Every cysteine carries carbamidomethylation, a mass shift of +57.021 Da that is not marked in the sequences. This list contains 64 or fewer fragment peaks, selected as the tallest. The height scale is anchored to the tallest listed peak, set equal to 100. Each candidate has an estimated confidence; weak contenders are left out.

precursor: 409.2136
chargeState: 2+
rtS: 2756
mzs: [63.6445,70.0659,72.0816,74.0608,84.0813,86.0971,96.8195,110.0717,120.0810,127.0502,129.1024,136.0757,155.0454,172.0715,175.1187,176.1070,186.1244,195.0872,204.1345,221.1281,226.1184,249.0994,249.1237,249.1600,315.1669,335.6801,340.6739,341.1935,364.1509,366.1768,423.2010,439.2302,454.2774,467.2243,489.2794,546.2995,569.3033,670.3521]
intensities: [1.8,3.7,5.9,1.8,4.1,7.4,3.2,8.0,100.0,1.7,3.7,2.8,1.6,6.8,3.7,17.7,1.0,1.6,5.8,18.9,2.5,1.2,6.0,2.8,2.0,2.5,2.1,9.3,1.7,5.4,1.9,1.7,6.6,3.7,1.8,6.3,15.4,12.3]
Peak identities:
74.06,immonium T
84.08,immonium K-NH3
86.10,immonium L/I
110.07,immonium H
120.08,immonium F
129.10,y1-H2O
186.12,y2-H2O
195.09,HG internal
204.13,y2
221.13,a2
249.12,b2
335.68,y6++
341.19,y3
364.15,b3
366.18,DLH internal
423.20,DLHG internal
454.28,y4
467.22,TDLH internal
569.30,y5
670.35,y6
Candidate peptides:
1. FTDLHGK (0.99)
Modifications: none | Calculated monoisotopic mass: 816.4130 Da | Cleavages seen: 5 of 6 | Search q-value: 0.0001 | Observed mass: 816.413 Da | Order not fixed by the main ion series: G6-K7

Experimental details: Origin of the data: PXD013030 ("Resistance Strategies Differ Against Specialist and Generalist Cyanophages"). The sample: organism: Synechococcus; treatment: uninfected. The digest was prepared with trypsin. Instrument: Q Exactive (fragmentation by HCD).